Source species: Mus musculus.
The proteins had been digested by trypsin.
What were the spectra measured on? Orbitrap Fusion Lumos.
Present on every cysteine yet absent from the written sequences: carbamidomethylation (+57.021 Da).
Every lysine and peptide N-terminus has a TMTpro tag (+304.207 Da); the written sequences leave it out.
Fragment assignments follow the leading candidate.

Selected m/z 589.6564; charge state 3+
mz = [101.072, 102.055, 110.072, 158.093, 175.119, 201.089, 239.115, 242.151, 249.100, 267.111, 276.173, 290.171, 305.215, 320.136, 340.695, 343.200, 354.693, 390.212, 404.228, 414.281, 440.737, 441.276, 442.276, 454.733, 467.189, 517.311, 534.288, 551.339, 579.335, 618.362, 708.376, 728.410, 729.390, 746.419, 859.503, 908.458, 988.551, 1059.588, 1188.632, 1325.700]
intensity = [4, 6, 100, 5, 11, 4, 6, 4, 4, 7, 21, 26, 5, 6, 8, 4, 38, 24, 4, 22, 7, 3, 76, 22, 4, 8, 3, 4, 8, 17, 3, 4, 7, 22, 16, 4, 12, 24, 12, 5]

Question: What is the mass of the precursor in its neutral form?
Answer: 1765.947 Da = 3 × (m/z − 1.00728).

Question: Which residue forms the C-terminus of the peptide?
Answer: The residue is arginine (R).

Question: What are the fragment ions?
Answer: {"y(1) +R": 175.119, "y(3) +QT": 404.228, "y(4) +L": 517.311, "y(5) +T": 618.362, "y(6) +Q": 746.419, "y(7) +I": 859.503, "y(8) +E": 988.551, "y(9) +A": 1059.588, "y(10) +E": 1188.632, "b(1) +H": 442.276, "b(2) +H": 579.335, "b(2)++": 290.171, "b(3) +E": 708.376, "b(3)++": 354.693, "b(4)++ +A": 390.212, "b(5) +E": 908.458, "b(5)++": 454.733, "y(1)-NH3": 158.093, "y(6)-H2O": 728.410, "y(6)-NH3": 729.390, "a(1)": 414.281, "a(2)": 551.339, "int. EA": 201.089, "int. HE-CO": 239.115, "int. IQ": 242.151, "int. HE-H2O": 249.100, "int. HE": 267.111, "int. IQT": 343.200, "int. HEAE": 467.189, "imm. Q": 101.072, "imm. E": 102.055, "imm. H": 110.072, "cleaved tag": 305.215}

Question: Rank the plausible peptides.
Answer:
1. HHEAEIQTLQTR, confident

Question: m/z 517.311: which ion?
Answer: The m/z 517.311 peak is y(4), meaning the last 4 residues (LQTR), charge 1+.